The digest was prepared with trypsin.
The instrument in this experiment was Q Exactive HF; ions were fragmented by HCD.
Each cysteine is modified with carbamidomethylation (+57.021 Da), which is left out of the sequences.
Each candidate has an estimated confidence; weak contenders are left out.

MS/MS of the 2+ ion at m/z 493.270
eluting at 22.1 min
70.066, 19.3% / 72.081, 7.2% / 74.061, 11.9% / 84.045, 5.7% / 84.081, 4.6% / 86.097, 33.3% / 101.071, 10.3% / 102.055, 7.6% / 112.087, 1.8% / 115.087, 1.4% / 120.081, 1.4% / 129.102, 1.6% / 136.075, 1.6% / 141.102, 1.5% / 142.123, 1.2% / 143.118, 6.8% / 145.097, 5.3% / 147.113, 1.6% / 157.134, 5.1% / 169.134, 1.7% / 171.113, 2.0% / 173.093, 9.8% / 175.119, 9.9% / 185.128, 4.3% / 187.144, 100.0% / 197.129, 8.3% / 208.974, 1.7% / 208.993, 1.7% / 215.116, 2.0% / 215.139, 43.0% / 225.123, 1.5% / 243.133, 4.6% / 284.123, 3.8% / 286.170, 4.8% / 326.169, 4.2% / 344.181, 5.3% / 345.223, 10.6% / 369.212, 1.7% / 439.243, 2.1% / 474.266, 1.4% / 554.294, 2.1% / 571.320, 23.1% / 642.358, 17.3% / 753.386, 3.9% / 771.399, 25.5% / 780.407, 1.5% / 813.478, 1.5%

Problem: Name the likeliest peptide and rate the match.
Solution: TLEAPEGIR
Probability correct: 99%

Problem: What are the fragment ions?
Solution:
m/z 175.12: y1
m/z 345.22: y3
m/z 474.27: y4
m/z 571.32: y5
m/z 642.36: y6
m/z 771.40: y7
m/z 215.14: b2
m/z 344.18: b3
m/z 554.29: y5-NH3
m/z 753.39: y7-H2O
m/z 197.13: b2-H2O
m/z 326.17: b3-H2O
m/z 74.06: a1
m/z 187.14: a2
m/z 143.12: internal GI-CO
m/z 171.11: internal GI
m/z 225.12: internal LE-H2O
m/z 243.13: internal LE
m/z 284.12: internal PEG
m/z 70.07: P immonium
m/z 84.05: E-H2O immonium
m/z 86.10: L/I immonium
m/z 102.06: E immonium
m/z 112.09: R-NH3 immonium

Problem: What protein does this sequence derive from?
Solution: Scm-like with four MBT domains protein 1 (SFMBT1, Q9UHJ3), residues 116 to 124.